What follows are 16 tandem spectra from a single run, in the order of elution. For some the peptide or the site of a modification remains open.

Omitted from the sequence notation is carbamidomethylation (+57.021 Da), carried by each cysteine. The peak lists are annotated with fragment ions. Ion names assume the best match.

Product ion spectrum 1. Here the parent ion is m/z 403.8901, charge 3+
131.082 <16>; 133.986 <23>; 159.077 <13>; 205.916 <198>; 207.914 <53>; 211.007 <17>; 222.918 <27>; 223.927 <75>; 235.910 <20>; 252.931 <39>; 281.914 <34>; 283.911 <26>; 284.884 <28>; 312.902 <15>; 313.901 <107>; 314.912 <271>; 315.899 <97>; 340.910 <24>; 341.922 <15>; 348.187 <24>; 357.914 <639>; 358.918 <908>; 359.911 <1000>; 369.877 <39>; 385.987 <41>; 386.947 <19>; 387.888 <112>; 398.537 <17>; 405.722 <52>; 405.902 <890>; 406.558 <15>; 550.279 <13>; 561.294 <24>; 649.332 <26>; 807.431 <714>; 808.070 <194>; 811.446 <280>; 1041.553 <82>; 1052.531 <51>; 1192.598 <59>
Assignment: no confident match

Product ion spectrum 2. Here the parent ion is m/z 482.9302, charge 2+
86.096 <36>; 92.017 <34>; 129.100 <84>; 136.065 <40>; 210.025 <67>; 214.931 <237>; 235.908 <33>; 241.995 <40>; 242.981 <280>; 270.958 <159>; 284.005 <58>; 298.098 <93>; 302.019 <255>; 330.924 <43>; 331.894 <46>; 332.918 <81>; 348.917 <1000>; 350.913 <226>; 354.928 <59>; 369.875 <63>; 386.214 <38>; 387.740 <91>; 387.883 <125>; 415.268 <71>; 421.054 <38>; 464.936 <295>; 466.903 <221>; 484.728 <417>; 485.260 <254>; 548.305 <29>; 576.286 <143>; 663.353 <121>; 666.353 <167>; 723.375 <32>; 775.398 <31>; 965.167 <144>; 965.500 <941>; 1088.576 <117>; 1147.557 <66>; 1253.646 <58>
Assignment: unassigned

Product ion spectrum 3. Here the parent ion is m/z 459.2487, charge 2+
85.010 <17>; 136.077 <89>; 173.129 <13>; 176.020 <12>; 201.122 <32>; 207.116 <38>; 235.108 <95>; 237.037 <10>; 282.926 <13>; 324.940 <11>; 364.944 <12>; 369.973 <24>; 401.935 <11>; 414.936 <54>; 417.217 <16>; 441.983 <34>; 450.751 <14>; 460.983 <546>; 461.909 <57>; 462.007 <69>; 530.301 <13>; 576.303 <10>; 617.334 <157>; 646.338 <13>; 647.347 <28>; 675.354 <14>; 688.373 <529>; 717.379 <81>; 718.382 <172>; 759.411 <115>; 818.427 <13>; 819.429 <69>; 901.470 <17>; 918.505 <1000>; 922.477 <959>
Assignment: no peptide assigned

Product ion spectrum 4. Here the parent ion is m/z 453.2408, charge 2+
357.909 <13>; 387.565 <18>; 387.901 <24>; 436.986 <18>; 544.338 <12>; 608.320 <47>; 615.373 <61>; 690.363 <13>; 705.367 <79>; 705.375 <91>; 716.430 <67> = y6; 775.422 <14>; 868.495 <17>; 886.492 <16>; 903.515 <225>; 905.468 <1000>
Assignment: (ac)-M(ox)KDKPTK, probability 0.35

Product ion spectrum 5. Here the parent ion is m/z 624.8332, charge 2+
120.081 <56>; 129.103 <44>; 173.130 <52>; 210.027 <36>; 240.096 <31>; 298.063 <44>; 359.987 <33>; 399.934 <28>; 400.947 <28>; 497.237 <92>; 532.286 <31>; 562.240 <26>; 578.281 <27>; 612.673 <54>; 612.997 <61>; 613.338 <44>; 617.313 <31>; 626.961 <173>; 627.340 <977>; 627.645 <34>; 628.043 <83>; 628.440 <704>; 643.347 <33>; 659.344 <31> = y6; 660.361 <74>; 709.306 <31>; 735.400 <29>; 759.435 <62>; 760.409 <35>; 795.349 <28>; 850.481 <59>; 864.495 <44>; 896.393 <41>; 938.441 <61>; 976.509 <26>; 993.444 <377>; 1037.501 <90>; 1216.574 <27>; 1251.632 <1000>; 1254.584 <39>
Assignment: VIVYDQPGTTR, probability 0.50

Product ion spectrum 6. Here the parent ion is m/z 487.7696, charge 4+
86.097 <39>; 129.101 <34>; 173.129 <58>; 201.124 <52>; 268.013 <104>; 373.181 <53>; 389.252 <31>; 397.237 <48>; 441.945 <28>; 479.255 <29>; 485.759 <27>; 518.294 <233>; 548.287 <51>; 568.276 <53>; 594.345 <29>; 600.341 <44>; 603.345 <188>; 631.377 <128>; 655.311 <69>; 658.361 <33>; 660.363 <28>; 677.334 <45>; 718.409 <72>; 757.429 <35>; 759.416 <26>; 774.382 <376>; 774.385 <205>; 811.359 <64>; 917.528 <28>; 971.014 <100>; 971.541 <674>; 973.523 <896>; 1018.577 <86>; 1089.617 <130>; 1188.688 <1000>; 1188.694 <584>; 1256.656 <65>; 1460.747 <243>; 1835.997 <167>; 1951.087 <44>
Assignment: no confident match

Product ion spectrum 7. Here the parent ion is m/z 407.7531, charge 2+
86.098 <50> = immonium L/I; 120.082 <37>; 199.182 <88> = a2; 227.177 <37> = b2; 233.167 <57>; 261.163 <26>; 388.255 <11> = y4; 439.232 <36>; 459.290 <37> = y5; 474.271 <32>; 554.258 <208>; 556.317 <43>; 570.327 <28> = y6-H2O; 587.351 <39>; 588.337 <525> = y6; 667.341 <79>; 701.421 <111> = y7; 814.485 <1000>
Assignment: LIEAAGLK, probability 0.45 / IIEAAGLK, probability 0.45
These differ only by I and L, which have the same mass.

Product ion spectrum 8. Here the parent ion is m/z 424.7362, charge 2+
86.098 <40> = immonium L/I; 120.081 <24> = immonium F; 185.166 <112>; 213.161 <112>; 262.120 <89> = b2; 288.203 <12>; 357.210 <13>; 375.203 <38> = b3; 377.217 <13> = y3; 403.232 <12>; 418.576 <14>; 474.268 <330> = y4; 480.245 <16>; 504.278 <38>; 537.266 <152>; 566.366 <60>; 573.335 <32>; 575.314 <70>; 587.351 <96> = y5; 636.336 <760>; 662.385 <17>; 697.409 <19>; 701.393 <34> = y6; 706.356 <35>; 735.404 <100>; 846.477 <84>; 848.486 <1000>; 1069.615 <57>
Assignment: FNIPTTR, probability 0.80

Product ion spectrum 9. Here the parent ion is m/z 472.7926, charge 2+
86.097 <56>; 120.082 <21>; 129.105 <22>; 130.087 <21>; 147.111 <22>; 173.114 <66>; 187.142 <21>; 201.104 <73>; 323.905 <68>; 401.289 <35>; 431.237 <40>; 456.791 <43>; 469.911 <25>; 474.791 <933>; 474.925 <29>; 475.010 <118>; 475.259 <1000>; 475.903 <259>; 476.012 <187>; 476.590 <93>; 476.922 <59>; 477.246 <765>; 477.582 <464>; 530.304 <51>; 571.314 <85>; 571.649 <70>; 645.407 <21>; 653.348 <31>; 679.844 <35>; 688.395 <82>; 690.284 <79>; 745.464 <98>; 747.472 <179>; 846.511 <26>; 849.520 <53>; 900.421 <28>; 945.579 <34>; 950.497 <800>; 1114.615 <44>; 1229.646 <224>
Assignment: unknown

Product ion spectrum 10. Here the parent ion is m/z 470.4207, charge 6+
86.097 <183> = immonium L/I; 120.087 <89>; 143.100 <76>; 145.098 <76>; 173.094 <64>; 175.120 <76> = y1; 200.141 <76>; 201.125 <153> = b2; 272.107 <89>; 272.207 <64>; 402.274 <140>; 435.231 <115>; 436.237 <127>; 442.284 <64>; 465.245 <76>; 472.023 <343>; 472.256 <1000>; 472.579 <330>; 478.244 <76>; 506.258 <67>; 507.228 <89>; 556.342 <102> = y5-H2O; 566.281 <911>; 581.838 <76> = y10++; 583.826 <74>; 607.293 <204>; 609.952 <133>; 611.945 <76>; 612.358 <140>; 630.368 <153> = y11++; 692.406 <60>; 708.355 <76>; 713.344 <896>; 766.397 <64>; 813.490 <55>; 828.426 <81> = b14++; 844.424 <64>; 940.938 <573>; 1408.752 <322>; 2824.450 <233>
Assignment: SIEWHTLHQEPSLPGLYVRAATRR, probability 0.60

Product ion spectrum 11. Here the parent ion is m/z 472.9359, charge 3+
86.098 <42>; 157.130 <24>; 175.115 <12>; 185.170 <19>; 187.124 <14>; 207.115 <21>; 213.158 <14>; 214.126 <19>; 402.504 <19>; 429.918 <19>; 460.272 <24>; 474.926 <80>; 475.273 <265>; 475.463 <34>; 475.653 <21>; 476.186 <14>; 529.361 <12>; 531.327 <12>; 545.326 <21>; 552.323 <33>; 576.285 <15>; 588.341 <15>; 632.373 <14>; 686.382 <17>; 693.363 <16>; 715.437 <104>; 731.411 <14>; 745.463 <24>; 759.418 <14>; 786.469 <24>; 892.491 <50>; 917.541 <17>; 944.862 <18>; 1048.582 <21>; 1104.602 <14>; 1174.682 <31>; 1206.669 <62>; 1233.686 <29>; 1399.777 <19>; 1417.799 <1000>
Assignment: none found

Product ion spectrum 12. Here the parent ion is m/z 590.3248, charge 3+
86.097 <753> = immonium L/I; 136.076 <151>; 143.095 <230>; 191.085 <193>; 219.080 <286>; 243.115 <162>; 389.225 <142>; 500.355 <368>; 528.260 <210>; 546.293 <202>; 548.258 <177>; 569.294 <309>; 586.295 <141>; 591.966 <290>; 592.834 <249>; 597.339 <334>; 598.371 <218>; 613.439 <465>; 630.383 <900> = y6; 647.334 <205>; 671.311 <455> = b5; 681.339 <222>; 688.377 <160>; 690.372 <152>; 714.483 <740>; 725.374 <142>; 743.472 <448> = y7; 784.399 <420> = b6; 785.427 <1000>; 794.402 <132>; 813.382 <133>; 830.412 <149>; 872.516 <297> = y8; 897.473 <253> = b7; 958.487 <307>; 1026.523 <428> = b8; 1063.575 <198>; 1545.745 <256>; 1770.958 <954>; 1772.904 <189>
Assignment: RQQEELLELSTPVVK, probability 0.75

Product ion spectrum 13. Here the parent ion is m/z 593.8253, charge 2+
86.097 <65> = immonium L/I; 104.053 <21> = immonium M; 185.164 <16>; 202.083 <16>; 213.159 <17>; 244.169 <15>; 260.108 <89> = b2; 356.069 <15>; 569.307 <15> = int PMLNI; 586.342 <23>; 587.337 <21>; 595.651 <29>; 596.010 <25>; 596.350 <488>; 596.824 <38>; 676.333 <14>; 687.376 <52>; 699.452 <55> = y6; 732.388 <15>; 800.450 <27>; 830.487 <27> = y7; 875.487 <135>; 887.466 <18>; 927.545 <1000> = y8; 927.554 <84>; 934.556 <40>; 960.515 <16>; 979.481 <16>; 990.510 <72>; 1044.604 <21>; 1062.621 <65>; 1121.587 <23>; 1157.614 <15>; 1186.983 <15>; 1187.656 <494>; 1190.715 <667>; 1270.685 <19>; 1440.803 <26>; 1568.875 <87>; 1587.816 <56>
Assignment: MQPMLNIALR, probability 0.25

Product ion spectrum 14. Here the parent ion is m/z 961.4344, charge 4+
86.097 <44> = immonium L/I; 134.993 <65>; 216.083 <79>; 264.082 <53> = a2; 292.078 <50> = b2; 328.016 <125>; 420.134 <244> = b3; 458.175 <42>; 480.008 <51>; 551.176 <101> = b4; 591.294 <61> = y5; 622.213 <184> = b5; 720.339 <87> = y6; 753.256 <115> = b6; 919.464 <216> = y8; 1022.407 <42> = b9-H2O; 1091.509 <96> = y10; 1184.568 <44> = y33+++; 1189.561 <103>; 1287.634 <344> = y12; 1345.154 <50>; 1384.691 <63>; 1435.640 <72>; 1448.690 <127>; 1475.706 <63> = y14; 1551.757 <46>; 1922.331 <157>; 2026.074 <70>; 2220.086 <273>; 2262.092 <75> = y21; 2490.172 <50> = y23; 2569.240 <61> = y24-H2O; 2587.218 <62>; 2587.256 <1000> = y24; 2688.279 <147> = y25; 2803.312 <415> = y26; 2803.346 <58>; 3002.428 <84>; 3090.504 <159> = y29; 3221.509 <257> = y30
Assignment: CMQMAMSTVDTPIDYLNTHGTSTPVGDAKEMEGVR, probability 0.90

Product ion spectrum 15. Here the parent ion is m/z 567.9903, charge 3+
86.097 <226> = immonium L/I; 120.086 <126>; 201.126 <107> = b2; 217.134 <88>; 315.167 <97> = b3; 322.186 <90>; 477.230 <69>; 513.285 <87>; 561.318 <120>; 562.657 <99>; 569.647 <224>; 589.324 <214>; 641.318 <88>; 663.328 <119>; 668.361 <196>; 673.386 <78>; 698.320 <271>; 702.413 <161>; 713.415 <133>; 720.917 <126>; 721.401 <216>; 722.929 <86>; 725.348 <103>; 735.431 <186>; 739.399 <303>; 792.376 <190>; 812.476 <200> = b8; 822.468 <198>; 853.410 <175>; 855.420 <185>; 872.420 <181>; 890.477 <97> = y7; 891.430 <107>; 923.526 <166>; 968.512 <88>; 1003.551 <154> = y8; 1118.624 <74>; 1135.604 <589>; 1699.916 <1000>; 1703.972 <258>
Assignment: SLNALSLLMKVVEER, probability 0.45

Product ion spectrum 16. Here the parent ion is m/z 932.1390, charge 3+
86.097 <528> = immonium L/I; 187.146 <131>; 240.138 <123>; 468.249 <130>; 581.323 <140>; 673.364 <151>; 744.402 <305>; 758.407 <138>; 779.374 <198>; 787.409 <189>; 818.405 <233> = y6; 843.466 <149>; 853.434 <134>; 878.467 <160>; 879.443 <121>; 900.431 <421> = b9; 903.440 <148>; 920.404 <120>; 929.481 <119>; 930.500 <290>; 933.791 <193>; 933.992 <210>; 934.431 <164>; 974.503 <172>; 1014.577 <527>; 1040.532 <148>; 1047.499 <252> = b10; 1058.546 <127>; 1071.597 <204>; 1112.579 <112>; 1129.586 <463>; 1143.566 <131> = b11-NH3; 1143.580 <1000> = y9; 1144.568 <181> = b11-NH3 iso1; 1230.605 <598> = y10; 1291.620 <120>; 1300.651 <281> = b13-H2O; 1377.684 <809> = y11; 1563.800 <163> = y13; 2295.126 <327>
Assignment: VPLASGSCQFLASVFSPLDWEEAKR, probability 0.90

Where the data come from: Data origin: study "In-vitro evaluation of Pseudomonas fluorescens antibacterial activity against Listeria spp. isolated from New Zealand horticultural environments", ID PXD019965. The sample was obtained from Pseudomonas fluorescens. Cultures grown 24 h in BHI broth, pelleted; whole-cell lysates urea-denatured, cysteines alkylated with iodoacetamide, trypsin digested; nanoLC-MS/MS on TripleTOF 6600 with information-dependent acquisition, ProteinPilot search against UniProt P. fluorescens. Sample details: material: cells; medium: BHI broth; time: 24 h growth; extract: whole-cell lysate, tryptic digest. Digestion: trypsin. Data acquired on TripleTOF 6600.